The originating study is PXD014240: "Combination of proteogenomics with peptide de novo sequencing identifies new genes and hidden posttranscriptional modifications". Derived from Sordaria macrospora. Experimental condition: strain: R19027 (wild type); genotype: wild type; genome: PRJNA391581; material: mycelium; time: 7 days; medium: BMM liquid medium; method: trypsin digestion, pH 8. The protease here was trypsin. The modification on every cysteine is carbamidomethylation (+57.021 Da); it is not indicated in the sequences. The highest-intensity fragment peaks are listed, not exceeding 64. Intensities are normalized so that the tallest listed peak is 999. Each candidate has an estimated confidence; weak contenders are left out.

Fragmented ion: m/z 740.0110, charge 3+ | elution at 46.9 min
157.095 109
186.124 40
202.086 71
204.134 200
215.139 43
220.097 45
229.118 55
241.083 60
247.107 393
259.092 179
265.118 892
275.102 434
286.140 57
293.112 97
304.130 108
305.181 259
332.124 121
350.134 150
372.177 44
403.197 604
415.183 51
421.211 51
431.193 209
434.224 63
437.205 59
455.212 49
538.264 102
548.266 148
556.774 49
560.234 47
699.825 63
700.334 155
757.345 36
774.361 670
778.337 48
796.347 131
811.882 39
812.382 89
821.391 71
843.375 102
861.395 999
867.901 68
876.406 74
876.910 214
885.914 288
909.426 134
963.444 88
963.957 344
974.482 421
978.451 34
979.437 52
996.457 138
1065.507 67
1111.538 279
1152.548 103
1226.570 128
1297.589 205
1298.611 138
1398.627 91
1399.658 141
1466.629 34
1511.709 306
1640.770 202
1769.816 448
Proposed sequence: EYGVEELTADHISPENETGK, 99%
Modified residues: none
Calculated monoisotopic mass: 2217.0073 Da
Protein match: CRAL-TRIO domain-containing protein (SMACR_03125, A0A8S8ZZQ3)
Residues: 95-114
Protein's organism: Sordaria macrospora
Precursor neutral mass: 2217.011 Da
Peaks accounted for:
157.095 109 internal-GV
186.124 40 y2-H2O
202.086 71 ?
204.134 200 y2
215.139 43 internal-LT
220.097 45 ?
229.118 55 internal-VE
241.083 60 internal-EE-H2O
247.107 393 ?
259.092 179 internal-EE
265.118 892 a2
275.102 434 b2-H2O
286.140 57 internal-GVE
293.112 97 b2
304.130 108 ?
305.181 259 y3
332.124 121 b3-H2O
350.134 150 b3
372.177 44 internal-EEL
403.197 604 ?
415.183 51 internal-GVEE
421.211 51 ?
431.193 209 y8(2+)
434.224 63 y4
437.205 59 ?
455.212 49 ?
538.264 102 ?
548.266 148 y5
556.774 49 ?
560.234 47 b5-H2O
699.825 63 y13(2+)
700.334 155 ?
757.345 36 y7-NH3
774.361 670 y7
778.337 48 ?
796.347 131 ?
811.882 39 y15-H2O(2+)
812.382 89 y15-NH3(2+)
821.391 71 ?
843.375 102 y8-H2O
861.395 999 y8
867.901 68 ?
876.406 74 y16-H2O(2+)
876.910 214 y16-NH3(2+)
885.914 288 ?
909.426 134 ?
963.444 88 y18(2+)
963.957 344 ?
974.482 421 y9
978.451 34 ?
979.437 52 ?
996.457 138 ?
1065.507 67 ?
1111.538 279 y10
1152.548 103 ?
1226.570 128 y11
1297.589 205 y12
1298.611 138 ?
1398.627 91 y13
1399.658 141 ?
1466.629 34 ?
1511.709 306 y14
1640.770 202 y15
1769.816 448 y16